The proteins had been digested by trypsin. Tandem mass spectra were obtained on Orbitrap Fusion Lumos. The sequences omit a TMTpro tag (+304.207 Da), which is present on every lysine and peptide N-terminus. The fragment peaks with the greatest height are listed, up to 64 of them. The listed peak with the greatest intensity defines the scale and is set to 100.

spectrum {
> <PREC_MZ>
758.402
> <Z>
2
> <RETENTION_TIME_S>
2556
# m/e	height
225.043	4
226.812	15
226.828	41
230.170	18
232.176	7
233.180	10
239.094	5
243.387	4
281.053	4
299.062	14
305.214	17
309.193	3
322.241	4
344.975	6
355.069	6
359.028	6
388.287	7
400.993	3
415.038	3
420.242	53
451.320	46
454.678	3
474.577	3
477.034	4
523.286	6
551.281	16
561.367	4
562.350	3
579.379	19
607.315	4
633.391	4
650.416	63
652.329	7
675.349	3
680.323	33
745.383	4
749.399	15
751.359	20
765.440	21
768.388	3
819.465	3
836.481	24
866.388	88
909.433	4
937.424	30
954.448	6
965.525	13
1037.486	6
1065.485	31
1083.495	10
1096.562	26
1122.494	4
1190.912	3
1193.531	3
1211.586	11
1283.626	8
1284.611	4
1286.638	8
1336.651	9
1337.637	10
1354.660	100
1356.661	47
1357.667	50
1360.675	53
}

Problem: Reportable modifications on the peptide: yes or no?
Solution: No reportable modification.

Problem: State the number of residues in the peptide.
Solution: 8 residues in total.

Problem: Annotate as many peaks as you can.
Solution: 451.320 -> y1 +K | 579.379 -> y2 +Q | 650.416 -> y3 +A | 765.440 -> y4 +D | 836.481 -> y5 +A | 965.525 -> y6 +E | 1096.562 -> y7 +M | 420.242 -> b1 +D | 551.281 -> b2 +M | 680.323 -> b3 +E | 751.359 -> b4 +A | 866.388 -> b5 +D | 937.424 -> b6 +A | 1065.485 -> b7 +Q | 561.367 -> y2-H2O | 562.350 -> y2-NH3 | 633.391 -> y3-NH3 | 523.286 -> a2 | 652.329 -> a3 | 909.433 -> a6 | 1037.486 -> a7 | 749.399 -> precursor-H2O++ | 305.214 -> tag ion

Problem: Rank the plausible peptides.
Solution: DMEADAQK (0.99)

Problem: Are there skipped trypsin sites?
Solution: Zero missed sites.

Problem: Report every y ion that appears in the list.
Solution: y1, y2, y3, y4, y5, y6 and y7.

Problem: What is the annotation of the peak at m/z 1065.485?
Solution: m/z 1065.485 = b7; the first 7 residues (DMEADAQ), charge 1+.